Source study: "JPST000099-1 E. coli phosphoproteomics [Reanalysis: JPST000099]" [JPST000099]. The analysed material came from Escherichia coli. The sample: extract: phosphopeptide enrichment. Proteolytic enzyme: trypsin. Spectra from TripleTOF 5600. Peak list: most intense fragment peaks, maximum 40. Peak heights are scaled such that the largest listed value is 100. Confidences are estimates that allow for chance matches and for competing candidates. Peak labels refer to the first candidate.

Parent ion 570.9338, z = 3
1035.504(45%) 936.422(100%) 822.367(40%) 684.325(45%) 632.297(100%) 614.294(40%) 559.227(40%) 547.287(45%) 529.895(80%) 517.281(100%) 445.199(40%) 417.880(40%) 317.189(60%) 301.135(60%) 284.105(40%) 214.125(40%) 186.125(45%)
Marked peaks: [(317.189, "y3"), (517.281, "y5"), (632.297, "y6"), (822.367, "y7"), (936.422, "y8"), (1035.504, "y9"), (614.294, "y6-H2O"), (559.227, "b4-H2O")]
Proposed sequence: EFWNVVNW[+3.9949]DEAAAR
Probability: 40%
Also possible: other 60%
Precursor neutral mass: 1709.780 Da